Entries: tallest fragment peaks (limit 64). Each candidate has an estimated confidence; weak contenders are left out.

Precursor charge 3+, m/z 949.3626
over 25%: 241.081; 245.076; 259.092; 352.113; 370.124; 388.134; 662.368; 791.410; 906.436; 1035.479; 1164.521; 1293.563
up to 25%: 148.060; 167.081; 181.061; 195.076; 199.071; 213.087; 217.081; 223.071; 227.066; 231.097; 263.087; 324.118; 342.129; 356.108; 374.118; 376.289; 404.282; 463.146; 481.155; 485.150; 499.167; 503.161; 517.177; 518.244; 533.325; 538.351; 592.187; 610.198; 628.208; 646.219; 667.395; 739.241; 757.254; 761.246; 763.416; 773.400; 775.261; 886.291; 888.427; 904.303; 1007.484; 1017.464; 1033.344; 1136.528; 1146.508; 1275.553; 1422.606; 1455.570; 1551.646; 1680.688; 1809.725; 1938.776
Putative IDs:
1) (+304.21)-VEEEDEEEEEEEEEEEEEED	high
Elemental formula: C106[13C]7H165N21[15N]2O62 | Calculated mass: 2845.0641 Da | Matched intensity: 73% | Bonds covered: 14 of 19 | Organism: Homo sapiens | Cleavage: one end was not made by the enzyme | Order not shown by the fragments: E19-D20
Ion assignments: 263.09: y2 +ED, 404.28: b1 +(+304.21)-V, 533.33: b2 +E, 662.37: b3 +E, 791.41: b4 +E, 906.44: b5 +D, 1035.48: b6 +E, 1164.52: b7 +E, 1293.56: b8 +E, 1422.61: b9 +E, 1551.65: b10 +E, 1680.69: b11 +E, 1809.73: b12 +E, 1938.78: b13 +E, 245.08: y2-H2O, 374.12: y3-H2O, 503.16: y4-H2O, 761.25: y6-H2O, 773.40: b4-H2O, 888.43: b5-H2O, 1017.46: b6-H2O, 1146.51: b7-H2O, 1275.55: b8-H2O, 376.29: a1, 763.42: a4, 1007.48: a6, 1136.53: a7, 231.10: internal EE-CO, 241.08: internal EE-H2O, 259.09: internal EE, 370.12: internal EEE-H2O, 388.13: internal EEE, 517.18: internal EEEE

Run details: Sample species: Homo sapiens. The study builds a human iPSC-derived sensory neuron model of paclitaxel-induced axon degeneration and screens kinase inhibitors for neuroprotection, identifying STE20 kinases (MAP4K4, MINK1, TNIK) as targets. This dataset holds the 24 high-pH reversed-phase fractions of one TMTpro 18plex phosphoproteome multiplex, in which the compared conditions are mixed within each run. Conditions of this sample: run type: fraction series; extract: Fe-NTA phosphopeptide enrichment; fraction: 15. Proteolysis was carried out with trypsin. The instrument in this experiment was Orbitrap Ascend; ions were fragmented by HCD.